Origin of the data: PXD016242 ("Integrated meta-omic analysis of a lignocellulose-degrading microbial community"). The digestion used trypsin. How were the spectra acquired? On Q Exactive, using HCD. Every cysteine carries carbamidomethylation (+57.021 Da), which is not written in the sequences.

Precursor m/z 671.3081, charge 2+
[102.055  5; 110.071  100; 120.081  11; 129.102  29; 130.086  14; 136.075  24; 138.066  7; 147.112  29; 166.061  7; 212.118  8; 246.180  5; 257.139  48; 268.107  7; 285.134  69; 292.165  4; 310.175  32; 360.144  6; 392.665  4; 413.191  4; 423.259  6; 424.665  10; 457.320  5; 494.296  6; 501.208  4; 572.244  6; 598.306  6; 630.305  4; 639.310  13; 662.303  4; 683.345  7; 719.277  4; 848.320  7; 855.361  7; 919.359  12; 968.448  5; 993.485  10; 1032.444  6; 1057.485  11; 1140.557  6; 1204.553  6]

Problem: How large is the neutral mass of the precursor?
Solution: With 1.00728 as the proton mass, (m/z − 1.00728) × 2 = 1340.602 Da.

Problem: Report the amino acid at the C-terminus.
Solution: K, that is, lysine.

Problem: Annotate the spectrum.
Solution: y1 at 147.112, y2 at 310.175, y3 at 423.259, y4 at 494.296, y9 at 1057.485, y10 at 1204.553, b2 at 285.134, b4 at 501.208, b5 at 572.244, b6 at 719.277, b6++ at 360.144, b7 at 848.320, b7++ at 424.665, b8 at 919.359, b9 at 1032.444, y1-H2O at 129.102, y1-NH3 at 130.086, y2-H2O at 292.165, y9-CH4SO at 993.485, y10-CH4SO at 1140.557, b8-CH4SO at 855.361, b9-CH4SO at 968.448, a2 at 257.139, precursor-CH4SO++ at 639.310, precursor-H2O++ at 662.303, immonium E at 102.055, immonium H at 110.071, immonium F at 120.081, immonium Y at 136.075

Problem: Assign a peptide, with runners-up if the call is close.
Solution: HFTDAM[Oxidation]EAIYK
Conf.: 99%